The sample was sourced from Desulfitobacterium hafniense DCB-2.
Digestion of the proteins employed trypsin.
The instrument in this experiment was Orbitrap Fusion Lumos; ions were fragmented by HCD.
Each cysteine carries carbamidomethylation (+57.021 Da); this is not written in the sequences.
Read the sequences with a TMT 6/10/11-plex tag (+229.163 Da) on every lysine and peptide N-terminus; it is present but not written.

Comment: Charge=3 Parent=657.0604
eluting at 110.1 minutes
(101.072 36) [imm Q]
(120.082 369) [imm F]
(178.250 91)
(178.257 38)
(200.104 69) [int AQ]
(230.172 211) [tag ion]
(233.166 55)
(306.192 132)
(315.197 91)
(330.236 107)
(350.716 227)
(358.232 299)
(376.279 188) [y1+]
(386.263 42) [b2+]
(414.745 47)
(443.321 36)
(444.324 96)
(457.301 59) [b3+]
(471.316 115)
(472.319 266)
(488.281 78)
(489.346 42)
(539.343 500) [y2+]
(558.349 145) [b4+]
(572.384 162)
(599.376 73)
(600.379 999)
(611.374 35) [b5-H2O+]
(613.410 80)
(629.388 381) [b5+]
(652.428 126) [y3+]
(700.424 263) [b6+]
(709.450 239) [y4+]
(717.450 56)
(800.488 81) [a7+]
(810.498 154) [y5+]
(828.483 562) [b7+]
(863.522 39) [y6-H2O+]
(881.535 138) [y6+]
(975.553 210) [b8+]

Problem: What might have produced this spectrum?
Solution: GVATAAQFIATGIYK (confident, 99%)